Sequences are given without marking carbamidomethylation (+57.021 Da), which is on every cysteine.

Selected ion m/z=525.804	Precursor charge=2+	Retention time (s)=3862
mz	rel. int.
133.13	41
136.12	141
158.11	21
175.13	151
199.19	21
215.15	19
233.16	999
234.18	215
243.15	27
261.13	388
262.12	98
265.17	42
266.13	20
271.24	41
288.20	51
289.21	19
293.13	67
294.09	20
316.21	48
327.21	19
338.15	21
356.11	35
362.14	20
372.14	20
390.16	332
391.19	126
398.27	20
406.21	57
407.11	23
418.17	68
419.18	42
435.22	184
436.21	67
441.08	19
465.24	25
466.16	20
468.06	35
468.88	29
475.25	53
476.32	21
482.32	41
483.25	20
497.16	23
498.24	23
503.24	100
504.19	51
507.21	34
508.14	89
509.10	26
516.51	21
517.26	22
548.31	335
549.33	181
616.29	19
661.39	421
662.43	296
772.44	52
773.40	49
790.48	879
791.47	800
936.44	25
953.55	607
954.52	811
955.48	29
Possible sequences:
1. PYEIIFLR	high, 99%
Modified residues: none | Formula: C52H79N11O12 | Matched intensity: 40% | Cleavage: one end was not made by the enzyme | Stretches of unproven order: I5-F6
Annotation: y1 at 175.13, y2 at 288.20, y6 at 790.48, y7 at 953.55, b2 at 261.13, b3 at 390.16, b4 at 503.24, y6-H2O at 772.44, b3-H2O at 372.14, a4 at 475.25, y6 M+1 at 791.47

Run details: Taxon: Sus scrofa domesticus. Experimental condition: strain: Duroc; material: seminal plasma extracellular vesicles; method: nano-LC C18, Orbitrap Fusion Lumos, positive mode, data-dependent acquisition. Proteins were digested with trypsin. These are HCD spectra.